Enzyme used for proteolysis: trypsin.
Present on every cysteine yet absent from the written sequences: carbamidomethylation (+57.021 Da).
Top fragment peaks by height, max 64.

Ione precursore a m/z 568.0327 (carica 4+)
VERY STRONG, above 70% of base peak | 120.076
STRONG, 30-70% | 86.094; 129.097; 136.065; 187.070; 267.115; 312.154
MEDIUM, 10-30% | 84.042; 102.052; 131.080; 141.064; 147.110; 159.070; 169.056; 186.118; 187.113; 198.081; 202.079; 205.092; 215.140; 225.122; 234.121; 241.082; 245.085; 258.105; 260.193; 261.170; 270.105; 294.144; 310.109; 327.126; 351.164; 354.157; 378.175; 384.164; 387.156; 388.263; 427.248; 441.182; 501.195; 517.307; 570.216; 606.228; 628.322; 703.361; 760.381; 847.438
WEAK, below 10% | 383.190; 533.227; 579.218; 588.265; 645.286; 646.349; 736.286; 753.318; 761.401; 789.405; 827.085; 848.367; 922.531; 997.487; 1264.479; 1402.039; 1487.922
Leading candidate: ELSAEGFNFIGTGVSGGEEGALK (90%)
Modified residues: none
Elemental formula: C99H153N25O36
Error: +4.7 ppm
Intensity explained: 35%
Bond coverage: 9 of 22
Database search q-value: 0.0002
Stretches of unproven order: E1-N8, F9-V14, G20-A21
Marked peaks:
  147.11 y1
  260.19 y2
  388.26 y4
  517.31 y5
  646.35 y6
  703.36 y7
  760.38 y8
  847.44 y9
  848.37 b8
  186.12 y4-NH3^2+
  628.32 y6-H2O
  225.12 b2-H2O
  312.15 b3-H2O
  383.19 b4-H2O
  102.05 a1
  215.14 a2
  202.08 int(SGG)
  258.11 int(AEG)
  387.16 int(EEGA)
  84.04 imm(E-H2O)
  86.09 imm(L/I)